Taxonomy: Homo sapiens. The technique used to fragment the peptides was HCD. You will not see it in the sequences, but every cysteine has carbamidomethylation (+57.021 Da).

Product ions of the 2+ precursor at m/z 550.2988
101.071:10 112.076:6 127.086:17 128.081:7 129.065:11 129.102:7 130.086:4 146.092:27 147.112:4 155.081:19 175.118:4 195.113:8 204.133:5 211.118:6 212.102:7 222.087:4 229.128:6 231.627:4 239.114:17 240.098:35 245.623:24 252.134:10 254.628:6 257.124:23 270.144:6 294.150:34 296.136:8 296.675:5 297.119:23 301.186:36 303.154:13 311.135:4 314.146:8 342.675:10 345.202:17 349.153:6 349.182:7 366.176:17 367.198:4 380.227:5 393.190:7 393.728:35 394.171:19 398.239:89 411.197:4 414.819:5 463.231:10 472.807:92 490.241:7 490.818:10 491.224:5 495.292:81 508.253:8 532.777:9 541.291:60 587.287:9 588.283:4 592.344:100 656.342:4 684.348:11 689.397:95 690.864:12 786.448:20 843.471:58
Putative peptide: QQGPPPPPPGK
Certainty: 0.99
Modifications: none
Calculated mass: 1098.5822 Da
Intensity explained: 71%
Bond coverage: 9 of 10
Species: Homo sapiens
Assigned peaks:
101.071 10 a1
112.076 6 unknown
127.086 17 int. GP-CO
128.081 7 unknown
129.065 11 unknown
129.102 7 y1-H2O
130.086 4 y1-NH3
146.092 27 unknown
147.112 4 y1
155.081 19 int. GP
175.118 4 unknown
195.113 8 int. PP
204.133 5 y2
211.118 6 unknown
212.102 7 unknown
222.087 4 unknown
229.128 6 a2
231.627 4 unknown
239.114 17 b2-H2O
240.098 35 b2-NH3
245.623 24 unknown
252.134 10 int. GPP
254.628 6 unknown
257.124 23 b2
270.144 6 unknown
294.150 34 unknown
296.136 8 b3-H2O
296.675 5 y6^2+
297.119 23 b3-NH3
301.186 36 y3
303.154 13 unknown
311.135 4 unknown
314.146 8 b3
342.675 10 unknown
345.202 17 y7^2+
349.153 6 unknown
349.182 7 unknown
366.176 17 unknown
367.198 4 unknown
380.227 5 y4-H2O
393.190 7 b4-H2O
393.728 35 y8^2+
394.171 19 b4-NH3
398.239 89 y4
411.197 4 b4
414.819 5 unknown
463.231 10 unknown
472.807 92 unknown
490.241 7 b5-H2O
490.818 10 unknown
491.224 5 b5-NH3
495.292 81 y5
508.253 8 b5
532.777 9 unknown
541.291 60 precursor-H2O^2+
587.287 9 b6-H2O
588.283 4 unknown
592.344 100 y6
656.342 4 unknown
684.348 11 b7-H2O
689.397 95 y7
690.864 12 unknown
786.448 20 y8
843.471 58 y9